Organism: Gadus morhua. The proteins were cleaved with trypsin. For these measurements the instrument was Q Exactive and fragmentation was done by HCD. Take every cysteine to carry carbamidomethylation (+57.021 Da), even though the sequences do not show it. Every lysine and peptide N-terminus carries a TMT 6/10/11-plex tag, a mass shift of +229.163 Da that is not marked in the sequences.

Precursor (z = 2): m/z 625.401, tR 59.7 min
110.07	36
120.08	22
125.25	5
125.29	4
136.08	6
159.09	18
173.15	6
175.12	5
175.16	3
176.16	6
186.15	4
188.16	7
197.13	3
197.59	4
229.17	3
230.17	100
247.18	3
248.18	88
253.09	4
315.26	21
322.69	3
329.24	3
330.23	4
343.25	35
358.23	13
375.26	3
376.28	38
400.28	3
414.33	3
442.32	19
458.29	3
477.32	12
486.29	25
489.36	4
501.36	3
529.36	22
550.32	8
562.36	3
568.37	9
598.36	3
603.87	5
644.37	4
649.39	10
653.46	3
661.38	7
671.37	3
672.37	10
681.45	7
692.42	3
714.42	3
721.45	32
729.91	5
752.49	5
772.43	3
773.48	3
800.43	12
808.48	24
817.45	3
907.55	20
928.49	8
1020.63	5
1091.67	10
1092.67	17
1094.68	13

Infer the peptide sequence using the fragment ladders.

The neutral mass is 1248.787 Da for the 2+ precursor at m/z 625.401.

From a start of water plus a proton (19.018), the y ions read from the C-terminal end:
y1 376.28: +357.26 = K(+229.16)
y2 477.32: +101.04 = T
y4 721.45: +244.13 = a gap consistent with F + P, or L/I + M
y5 808.48: +87.03 = S
y6 907.55: +99.07 = V
From: last y ion; to: whole peptide (MH+); difference: 342.24 = L/I with the terminal +229.16

b ladder from the N-terminus, baseline proton = 1.007:
b1 343.25: +342.24 = L/I with the terminal +229.16
b2 442.32: +99.07 = V
b3 529.36: +87.04 = S
b5 773.48: +244.12 = a gap consistent with F + P, or L/I + M
The last b ion falls 458.30 short of MH+ minus water, which corresponds to a gap consistent with K(+229.16) + T

Sequence with mass gaps: LVS[244.12]TK. Mass does not tell L from I, so L stands for either.

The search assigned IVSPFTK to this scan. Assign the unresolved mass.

244.12: PF, 244.121 by calculation
The whole peptide comes to 1248.785 Da, against 1248.787 measured.

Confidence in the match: 95%
Peak identities: 230.17 = whole tag, 376.28 = y1, 343.25 = b1, 721.45 = y4, 808.48 = y5, 120.08 = imm F, 529.36 = b3, 315.26 = a1, 907.55 = y6, 442.32 = b2, 477.32 = y2, 773.48 = b5, 414.33 = a2, 501.36 = a3